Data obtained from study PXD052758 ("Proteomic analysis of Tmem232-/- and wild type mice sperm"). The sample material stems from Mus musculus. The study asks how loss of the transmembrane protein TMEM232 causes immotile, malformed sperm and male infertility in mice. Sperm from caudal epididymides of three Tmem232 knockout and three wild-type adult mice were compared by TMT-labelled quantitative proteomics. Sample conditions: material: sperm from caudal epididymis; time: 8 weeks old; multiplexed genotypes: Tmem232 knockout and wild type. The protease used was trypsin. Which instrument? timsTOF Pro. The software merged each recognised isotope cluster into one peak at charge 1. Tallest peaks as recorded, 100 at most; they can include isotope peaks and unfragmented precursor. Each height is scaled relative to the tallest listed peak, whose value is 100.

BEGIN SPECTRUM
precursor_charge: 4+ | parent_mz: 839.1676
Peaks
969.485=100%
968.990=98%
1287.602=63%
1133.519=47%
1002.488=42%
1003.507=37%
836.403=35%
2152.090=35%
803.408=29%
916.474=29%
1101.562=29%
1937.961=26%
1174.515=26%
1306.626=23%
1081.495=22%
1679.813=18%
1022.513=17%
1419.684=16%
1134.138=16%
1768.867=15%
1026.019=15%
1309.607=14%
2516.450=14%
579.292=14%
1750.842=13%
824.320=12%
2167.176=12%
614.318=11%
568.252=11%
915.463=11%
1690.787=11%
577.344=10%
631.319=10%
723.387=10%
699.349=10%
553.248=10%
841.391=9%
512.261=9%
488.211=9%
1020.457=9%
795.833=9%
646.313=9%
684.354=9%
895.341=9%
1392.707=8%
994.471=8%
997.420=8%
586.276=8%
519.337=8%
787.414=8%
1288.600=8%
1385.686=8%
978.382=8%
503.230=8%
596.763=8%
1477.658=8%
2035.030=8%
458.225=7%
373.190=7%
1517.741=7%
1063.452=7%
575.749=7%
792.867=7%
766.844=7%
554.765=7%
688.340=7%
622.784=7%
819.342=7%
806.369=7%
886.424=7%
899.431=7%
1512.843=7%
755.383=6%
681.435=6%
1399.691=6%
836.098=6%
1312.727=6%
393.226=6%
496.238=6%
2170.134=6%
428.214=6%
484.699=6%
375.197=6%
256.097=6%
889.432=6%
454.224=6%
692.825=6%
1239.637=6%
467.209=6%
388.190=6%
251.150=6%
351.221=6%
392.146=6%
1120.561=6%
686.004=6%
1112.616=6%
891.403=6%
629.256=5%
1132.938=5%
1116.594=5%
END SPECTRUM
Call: LPVPHNGSSNEATLPAQMSALHVSPPTSADTAR
Confidence: 0.90
Modified residues: none
Formula: C142H229N43O49S
Mass error: -1.7 ppm
Intensity explained: 33%
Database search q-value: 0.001
Protein: PDZ and LIM domain protein 4 (Pdlim4, P70271)
Species: Mus musculus
Assigned peaks: 915.463 is y9, 458.225 is y9++, 1002.488 is y10, 1101.562 is y11, 755.383 is y15++, 1768.867 is y17, 968.990 is y19++, 646.313 is y19+++, 899.431 is y27+++, 1003.507 is b10, 1750.842 is y17-H2O, 1287.602 is b13-NH3, 1399.691 is b14-H2O, 969.485 is y19++ isotope, 1288.600 is b13-NH3 isotope